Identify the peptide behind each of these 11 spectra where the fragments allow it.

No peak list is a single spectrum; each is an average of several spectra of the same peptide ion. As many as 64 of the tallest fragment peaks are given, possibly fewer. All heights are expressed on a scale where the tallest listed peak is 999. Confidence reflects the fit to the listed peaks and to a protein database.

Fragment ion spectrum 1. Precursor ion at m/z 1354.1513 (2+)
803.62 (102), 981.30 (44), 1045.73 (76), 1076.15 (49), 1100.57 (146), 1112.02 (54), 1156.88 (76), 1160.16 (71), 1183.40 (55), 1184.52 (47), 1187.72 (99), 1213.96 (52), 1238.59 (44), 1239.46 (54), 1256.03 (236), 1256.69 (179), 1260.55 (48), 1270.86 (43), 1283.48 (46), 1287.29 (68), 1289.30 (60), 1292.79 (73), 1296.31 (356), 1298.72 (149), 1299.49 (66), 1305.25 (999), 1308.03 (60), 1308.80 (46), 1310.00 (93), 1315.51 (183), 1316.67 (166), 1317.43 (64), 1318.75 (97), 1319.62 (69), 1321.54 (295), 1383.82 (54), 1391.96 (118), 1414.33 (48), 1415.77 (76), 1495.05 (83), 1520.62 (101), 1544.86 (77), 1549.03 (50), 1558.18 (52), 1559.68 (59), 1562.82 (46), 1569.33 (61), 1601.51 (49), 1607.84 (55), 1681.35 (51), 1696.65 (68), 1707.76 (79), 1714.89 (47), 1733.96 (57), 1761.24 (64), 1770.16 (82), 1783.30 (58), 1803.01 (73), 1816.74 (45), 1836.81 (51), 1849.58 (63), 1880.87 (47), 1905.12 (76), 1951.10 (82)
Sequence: MAQEALLNEYEVESPAESMSPILR [90%]
Peaks accounted for: y12-H2O at 1298.72, y10 at 1100.57, b12 at 1391.96, y7 at 803.62, b13 at 1520.62, y11 at 1187.72, y17 at 1951.10, y14 at 1544.86, y13 at 1415.77, b17 at 1905.12, b11 at 1292.79, b14 at 1607.84, y16 at 1836.81

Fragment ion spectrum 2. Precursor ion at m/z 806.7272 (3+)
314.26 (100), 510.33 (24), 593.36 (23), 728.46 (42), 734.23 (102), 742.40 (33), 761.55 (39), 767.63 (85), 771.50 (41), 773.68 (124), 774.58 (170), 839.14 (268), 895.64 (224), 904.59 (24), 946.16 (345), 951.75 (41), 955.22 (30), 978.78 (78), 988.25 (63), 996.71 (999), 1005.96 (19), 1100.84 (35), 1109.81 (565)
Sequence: SILITTIENALDNEEFESHDK [90%]
Peaks accounted for: y17++ at 996.71, y19++ at 1109.81, y16++ at 946.16, y14++ at 839.14, y15++ at 895.64, y13++ at 774.58, y19-H2O+++ at 734.23, b3 at 314.26, b7 at 742.40, b5-H2O at 510.33

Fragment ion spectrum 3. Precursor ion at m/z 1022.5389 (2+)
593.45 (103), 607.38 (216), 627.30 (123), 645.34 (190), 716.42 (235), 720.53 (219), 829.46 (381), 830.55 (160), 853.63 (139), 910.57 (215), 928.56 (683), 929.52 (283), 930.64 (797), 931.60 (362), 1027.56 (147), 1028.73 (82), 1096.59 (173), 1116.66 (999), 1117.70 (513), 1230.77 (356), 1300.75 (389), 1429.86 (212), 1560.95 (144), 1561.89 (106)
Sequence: VPATDMEALVSPLLSLMEK [90%]
Peaks accounted for: y10 at 1116.66, y8 at 930.64, b9 at 928.56, y10 isotope at 1117.70, y12 at 1300.75, y15-H2O++ at 829.46, y8 isotope at 931.60, b9 isotope at 929.52, a7 at 716.42, y6 at 720.53, y5 at 607.38, b9-H2O at 910.57, y13 at 1429.86, b11-H2O at 1096.59, b10 at 1027.56, y14 at 1560.95, y14 isotope at 1561.89, b10 isotope at 1028.73

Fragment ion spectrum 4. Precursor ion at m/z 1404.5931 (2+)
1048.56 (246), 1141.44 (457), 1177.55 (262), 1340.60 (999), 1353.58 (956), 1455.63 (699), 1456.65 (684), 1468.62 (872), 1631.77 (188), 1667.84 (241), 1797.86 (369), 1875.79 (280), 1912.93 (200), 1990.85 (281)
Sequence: [+42.0106]-ASMDHNAQDELVDYEDDENILDSK [90%]
Peaks accounted for: y11 at 1340.60, b12 at 1353.58, b13 at 1468.62, y12 at 1455.63, y12 isotope at 1456.65, b10 at 1141.44, b17 at 1990.85, b16 at 1875.79, y10 at 1177.55, y9 at 1048.56, y14 at 1667.84, b14 at 1631.77

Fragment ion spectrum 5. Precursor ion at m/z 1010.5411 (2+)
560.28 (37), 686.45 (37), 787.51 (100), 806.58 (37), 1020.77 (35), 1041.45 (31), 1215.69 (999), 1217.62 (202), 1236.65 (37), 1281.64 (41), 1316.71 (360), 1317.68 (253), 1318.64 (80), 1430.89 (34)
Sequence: LESFNLTPVNAQFIDAIK [60%]; alternatively something else [40%]
Peaks accounted for: y11 at 1215.69, y12 at 1316.71, y12 isotope at 1317.68, b7-H2O at 787.51, y10++ at 560.28, b6-H2O at 686.45

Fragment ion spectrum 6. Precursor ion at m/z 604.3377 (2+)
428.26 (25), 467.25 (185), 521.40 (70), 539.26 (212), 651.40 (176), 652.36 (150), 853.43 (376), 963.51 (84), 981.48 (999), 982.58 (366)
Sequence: LIGATTIAEYR [90%]
Peaks accounted for: y9 at 981.48, y7 at 853.43, y9 isotope at 982.58, b6-H2O at 539.26, y3 at 467.25, y5 at 651.40, y9-H2O at 963.51, y4-NH3 at 521.40, a5 at 428.26

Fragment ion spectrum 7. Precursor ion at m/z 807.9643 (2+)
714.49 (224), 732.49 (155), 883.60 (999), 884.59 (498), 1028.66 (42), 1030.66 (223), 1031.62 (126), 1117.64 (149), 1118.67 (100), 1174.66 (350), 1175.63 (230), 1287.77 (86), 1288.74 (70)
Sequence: TLILGSFPQAGEILR [90%]
Peaks accounted for: y8 at 883.60, y8 isotope at 884.59, y11 at 1174.66, y11 isotope at 1175.63, b7-H2O at 714.49, y9 at 1030.66, b7 at 732.49, y10 at 1117.64, y9 isotope at 1031.62, y10 isotope at 1118.67, y12 at 1287.77, y12 isotope at 1288.74, b10 at 1028.66

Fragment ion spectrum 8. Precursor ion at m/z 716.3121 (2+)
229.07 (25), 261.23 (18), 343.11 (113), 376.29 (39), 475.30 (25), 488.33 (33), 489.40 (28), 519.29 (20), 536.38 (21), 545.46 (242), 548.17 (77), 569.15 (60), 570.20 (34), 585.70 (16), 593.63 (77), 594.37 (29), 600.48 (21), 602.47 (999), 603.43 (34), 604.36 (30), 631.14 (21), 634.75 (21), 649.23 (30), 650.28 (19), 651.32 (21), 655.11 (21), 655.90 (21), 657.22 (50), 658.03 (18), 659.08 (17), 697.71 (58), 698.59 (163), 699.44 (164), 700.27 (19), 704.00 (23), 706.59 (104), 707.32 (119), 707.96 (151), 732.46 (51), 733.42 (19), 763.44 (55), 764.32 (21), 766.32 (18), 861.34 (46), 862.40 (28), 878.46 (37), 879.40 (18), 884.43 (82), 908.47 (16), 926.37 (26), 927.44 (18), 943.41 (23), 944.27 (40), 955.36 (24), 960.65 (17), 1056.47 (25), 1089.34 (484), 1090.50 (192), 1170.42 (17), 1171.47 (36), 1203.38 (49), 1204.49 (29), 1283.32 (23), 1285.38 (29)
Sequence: DINPNDNC[+57.0215]INDK [99%]
Peaks accounted for: y10++ at 602.47, y9 at 1089.34, y9++ at 545.46, y9 isotope at 1090.50, precursor-H2O++ at 707.32, b3 at 343.11, y6 at 763.44, y10 at 1203.38, y7-NH3 at 861.34, y3 at 376.29, y7 at 878.46, y5 at 649.23, b11 at 1285.38, y10 isotope at 1204.49, y7-NH3 isotope at 862.40, b8-NH3 at 926.37, b2 at 229.07, b9 at 1056.47, b8 at 943.41, b6-H2O at 651.32, y6 isotope at 764.32, b8-NH3 isotope at 927.44, y7 isotope at 879.40, b10 at 1170.42

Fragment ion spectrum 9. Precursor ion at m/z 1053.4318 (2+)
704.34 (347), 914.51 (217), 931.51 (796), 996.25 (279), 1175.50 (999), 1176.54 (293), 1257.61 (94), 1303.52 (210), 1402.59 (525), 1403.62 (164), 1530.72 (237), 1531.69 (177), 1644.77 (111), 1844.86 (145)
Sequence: MDAEQEQVEENVQNEANE [90%]
Peaks accounted for: y10 at 1175.50, b8 at 931.51, y12 or b12 at 1402.59, y6 or b6 at 704.34, y10 isotope at 1176.54, b13 at 1530.72, b8-NH3 at 914.51, b11 at 1303.52, y13 at 1531.69, b16 at 1844.86, b14 at 1644.77, y11-NH3 at 1257.61

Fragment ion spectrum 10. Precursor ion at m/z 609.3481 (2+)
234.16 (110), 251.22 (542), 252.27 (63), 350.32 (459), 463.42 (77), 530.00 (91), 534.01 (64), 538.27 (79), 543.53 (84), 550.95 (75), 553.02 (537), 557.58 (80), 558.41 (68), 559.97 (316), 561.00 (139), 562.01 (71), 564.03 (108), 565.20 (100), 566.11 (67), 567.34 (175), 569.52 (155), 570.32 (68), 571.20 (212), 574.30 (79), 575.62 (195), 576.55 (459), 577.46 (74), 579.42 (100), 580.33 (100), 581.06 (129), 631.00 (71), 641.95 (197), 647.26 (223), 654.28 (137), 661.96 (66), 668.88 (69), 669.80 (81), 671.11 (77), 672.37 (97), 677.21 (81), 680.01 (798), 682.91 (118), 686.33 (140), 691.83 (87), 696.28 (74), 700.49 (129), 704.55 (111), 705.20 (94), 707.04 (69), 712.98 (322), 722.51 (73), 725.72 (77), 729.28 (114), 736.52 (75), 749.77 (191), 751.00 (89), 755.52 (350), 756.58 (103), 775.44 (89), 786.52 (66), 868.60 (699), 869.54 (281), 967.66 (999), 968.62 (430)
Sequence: LHVITSGLSYK [99%]
Peaks accounted for: y9 at 967.66, y8 at 868.60, b2 at 251.22, y10++ at 553.02, b3 at 350.32, y9 isotope at 968.62, y7 at 755.52, y8 isotope at 869.54, y5 at 567.34, y7 isotope at 756.58, b4 at 463.42

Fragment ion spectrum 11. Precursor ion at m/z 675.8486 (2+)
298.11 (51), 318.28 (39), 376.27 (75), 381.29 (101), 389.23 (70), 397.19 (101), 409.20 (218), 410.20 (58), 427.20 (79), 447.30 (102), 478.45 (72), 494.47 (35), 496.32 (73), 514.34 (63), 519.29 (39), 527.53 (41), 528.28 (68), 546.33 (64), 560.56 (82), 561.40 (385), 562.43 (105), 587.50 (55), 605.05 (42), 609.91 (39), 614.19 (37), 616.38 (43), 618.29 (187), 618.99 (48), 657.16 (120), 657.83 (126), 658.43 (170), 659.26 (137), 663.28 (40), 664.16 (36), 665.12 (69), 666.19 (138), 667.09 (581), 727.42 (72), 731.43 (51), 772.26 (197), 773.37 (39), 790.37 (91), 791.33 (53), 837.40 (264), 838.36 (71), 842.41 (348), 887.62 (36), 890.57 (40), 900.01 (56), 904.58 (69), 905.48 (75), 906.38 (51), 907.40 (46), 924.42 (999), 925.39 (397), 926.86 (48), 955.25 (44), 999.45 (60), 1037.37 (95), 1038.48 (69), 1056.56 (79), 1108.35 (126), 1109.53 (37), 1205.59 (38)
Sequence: ELAISYINANDK [99%]
Peaks accounted for: y8 at 924.42, precursor-H2O++ at 667.09, y8 isotope at 925.39, y5 at 561.40, y7 at 837.40, b4-H2O at 409.20, b7-H2O at 772.26, y10 at 1108.35, y6-NH3 at 657.16, y5 isotope at 562.43, y4 at 447.30, y9 at 1037.37, b7 at 790.37, b4 at 427.20, y3 at 376.27, b5-H2O at 496.32, y7 isotope at 838.36, b8 at 904.58, y9 isotope at 1038.48, b5 at 514.34, b4-H2O isotope at 410.20, b7 isotope at 791.33, b7-H2O isotope at 773.37, y9++ at 519.29, y10 isotope at 1109.53

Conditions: Species of origin: Plasmodium falciparum. Which fragmentation method? CID. The fragment scans are low resolution (about ±0.5 m/z).